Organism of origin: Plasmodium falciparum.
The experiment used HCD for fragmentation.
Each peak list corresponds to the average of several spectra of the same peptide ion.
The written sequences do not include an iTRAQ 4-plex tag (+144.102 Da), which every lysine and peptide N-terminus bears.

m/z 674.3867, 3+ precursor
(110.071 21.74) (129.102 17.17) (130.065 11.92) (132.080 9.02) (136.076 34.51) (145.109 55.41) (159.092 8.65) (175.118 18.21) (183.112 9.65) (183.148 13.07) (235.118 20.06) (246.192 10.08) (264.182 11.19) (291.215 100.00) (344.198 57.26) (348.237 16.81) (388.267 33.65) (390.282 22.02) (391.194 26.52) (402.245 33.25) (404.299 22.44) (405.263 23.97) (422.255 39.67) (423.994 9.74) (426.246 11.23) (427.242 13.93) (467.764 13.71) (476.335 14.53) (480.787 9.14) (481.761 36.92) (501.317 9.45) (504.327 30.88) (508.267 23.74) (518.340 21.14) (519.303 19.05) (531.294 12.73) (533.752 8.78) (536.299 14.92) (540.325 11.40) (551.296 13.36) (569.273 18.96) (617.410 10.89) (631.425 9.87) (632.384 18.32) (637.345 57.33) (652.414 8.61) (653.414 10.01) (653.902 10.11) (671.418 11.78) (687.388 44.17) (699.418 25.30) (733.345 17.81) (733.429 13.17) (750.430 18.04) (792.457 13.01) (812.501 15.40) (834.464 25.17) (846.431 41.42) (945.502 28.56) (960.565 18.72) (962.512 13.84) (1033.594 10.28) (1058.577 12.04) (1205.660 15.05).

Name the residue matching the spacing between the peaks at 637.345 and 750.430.
The gap comes to 113.085. The residue that fits is leucine or isoleucine (L/I), residue mass 113.084.

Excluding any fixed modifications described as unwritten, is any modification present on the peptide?
Modifications to report: none.

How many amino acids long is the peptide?
Length: 15 residues.

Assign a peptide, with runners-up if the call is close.
RLASDFQVPLITNMK
How sure: 99%
Competing matches: none close

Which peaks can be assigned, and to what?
{"145.11": "whole tag", "291.22": "y1", "344.20": "b5^2", "422.26": "y2", "480.79": "y7^2", "481.76": "b7^2", "531.29": "b8^2", "536.30": "y3", "637.35": "y4", "687.39": "b5", "750.43": "y5", "834.46": "b6", "960.57": "y7", "962.51": "b7"}

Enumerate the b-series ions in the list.
b5, b6, b7 and b8.

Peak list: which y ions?
y1, y2, y3, y4, y5 and y7.

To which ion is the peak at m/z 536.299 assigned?
The signal at m/z 536.299 corresponds to y3, namely the last 3 residues (NMK), charge 1+.